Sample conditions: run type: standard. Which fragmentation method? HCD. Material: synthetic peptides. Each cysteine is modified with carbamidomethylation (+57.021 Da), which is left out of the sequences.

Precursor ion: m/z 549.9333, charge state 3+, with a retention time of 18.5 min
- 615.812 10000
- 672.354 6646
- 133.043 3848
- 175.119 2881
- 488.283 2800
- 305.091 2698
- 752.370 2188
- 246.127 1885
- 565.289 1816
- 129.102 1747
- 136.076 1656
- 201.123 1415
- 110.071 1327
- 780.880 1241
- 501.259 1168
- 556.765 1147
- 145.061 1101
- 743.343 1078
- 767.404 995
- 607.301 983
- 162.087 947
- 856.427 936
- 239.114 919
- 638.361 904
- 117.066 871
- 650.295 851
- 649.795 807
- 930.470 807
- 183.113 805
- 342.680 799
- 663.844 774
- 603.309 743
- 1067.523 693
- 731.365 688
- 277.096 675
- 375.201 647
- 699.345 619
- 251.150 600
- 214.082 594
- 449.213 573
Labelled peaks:
m/z 175.12: y1 +R
m/z 375.20: y3 +AE
m/z 488.28: y4 +L
m/z 603.31: y5 +D
m/z 731.37: y6 +Q
m/z 501.26: y8(2+) +NR
m/z 565.29: y9(2+) +Q
m/z 615.81: y10(2+) +T
m/z 672.35: y11(2+) +I
m/z 752.37: y12(2+) +C
m/z 780.88: y13(2+) +G
m/z 145.06: b2 +SG
m/z 305.09: b3 +C
m/z 607.30: y10-NH3(2+)
m/z 663.84: y11-NH3(2+)
m/z 117.07: a2
m/z 277.10: a3
m/z 133.04: Imm-C(cam)
Proposed sequence: SGCITQNRQDLAER (confidence 0.99)
Monoisotopic mass: 1646.7795 Da
Precursor mass error: -0.8 ppm
Matched intensity: 65%
Order taken from the database: N7-R8, A12-E13